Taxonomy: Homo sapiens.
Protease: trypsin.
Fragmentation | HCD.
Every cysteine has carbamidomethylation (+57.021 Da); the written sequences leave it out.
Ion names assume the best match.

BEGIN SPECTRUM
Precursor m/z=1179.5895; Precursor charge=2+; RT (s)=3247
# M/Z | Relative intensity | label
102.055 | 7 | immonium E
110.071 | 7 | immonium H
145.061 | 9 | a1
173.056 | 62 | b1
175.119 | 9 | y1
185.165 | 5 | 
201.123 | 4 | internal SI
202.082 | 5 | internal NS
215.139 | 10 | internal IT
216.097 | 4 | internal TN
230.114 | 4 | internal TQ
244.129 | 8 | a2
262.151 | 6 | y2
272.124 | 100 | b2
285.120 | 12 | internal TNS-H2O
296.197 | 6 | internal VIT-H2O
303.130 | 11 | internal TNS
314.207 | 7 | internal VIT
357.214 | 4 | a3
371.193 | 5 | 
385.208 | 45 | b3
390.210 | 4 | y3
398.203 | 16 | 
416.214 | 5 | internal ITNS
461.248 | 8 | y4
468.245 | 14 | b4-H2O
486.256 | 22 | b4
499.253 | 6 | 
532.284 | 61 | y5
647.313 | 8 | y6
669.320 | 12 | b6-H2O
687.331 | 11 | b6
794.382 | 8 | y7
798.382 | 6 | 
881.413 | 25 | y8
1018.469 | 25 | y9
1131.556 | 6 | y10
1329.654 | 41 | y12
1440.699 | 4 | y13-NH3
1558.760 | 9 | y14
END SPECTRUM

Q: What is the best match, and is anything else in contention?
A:
* [+43.0058]-EVITNSITQPTLHSFDAAQSR 99%

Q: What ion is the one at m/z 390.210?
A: What appears at m/z 390.210 is y3, namely the last 3 residues (QSR), charge 1+.

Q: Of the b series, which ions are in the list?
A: b1, b2, b3, b4 and b6.